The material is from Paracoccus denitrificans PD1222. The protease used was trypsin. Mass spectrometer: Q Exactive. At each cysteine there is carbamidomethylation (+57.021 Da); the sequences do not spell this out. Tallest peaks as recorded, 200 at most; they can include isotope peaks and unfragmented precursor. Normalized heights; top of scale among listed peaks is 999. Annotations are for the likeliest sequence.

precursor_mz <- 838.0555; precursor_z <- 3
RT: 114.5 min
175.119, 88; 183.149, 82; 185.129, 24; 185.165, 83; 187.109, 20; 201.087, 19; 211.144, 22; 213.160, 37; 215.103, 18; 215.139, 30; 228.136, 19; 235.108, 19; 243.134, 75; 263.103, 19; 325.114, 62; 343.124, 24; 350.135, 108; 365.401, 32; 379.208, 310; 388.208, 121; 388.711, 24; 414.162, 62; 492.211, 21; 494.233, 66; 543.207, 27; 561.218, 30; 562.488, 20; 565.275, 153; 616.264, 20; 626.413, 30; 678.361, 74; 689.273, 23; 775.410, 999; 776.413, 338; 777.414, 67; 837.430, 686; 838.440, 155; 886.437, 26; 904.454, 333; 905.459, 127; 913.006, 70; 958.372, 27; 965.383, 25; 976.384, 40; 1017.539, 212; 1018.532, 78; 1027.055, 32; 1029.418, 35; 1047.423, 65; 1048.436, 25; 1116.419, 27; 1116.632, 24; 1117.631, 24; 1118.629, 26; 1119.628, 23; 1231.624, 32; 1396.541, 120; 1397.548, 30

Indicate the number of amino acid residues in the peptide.
Length: 24 residues.

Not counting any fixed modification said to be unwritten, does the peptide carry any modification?
No, there is none to report.

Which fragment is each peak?
y_1 (175.119); y_3 (379.208); y_4 (494.233); y_5 (565.275); y_6 (678.361); y_7 (775.410); y_7++ (388.208); y_8 (904.454); y_9 (1017.539); y_11 (1231.624); b_6 (561.218); b_7 (689.273); b_10 (976.384); b_11 (1047.423); b_14 (1396.541); y_8-H2O (886.437); b_4-H2O (343.124); b_5-H2O (414.162); b_6-H2O (543.207); b_10-H2O (958.372); b_11-H2O (1029.418); internal PL-CO (183.149); internal LA (185.129); internal VL-CO (185.165); internal DV-CO (187.109); internal AE (201.087); internal PL (211.144); internal VL (213.160); internal DV (215.103); internal LE-CO (215.139); internal SF (235.108); internal LE (243.134); internal FD (263.103); internal SFD (350.135); y_7++ isotope (388.711); y_7 isotope (776.413); y_7 2nd isotope (777.414); y_8 isotope (905.459); b_14 isotope (1397.548)

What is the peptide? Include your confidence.
GDSTAEQTDAASFDVLEPLADGFR
Match probability: 99%

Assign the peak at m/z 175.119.
Peak m/z 175.119 -> y_1: the last residue (R), charge 1+.

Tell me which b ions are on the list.
b6, b7, b10, b11 and b14.

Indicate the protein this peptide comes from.
Catalase-peroxidase (katG, A1B4Z0), residues 557 to 580.

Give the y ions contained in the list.
y1, y3, y4, y5, y6, y7, y8, y9 and y11.